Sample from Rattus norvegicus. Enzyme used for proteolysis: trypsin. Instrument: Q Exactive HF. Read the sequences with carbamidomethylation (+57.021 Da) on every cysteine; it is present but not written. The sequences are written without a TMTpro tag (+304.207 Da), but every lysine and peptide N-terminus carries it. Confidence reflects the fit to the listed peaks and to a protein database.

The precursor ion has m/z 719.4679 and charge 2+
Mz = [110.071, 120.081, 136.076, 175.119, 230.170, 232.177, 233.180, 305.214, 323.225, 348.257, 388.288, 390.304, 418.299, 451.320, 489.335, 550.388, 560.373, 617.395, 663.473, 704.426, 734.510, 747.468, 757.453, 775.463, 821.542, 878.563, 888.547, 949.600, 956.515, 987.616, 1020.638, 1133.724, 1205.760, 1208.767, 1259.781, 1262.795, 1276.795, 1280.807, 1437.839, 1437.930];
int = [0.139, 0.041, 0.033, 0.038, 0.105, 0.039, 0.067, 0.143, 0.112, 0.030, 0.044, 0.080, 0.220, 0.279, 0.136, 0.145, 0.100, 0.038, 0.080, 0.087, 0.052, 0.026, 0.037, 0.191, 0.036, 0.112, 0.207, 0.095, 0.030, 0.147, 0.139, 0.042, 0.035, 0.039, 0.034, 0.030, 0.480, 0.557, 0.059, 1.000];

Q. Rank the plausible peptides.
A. LAAGSAIVK (0.99)

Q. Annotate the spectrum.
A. cleaved tag (305.214); a1 (390.304); b1 (418.299); y1 (451.320); b2 (489.335); y2 (550.388); b3 (560.373); b4 (617.395); y3 (663.473); b5 (704.426); y4 (734.510); a6 (747.468); b6-H2O (757.453); b6 (775.463); y5 (821.542); y6 (878.563); b7 (888.547); y7 (949.600); b8 (987.616); y8 (1020.638); precursor (1437.930)

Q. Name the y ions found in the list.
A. y1, y2, y3, y4, y5, y6, y7 and y8.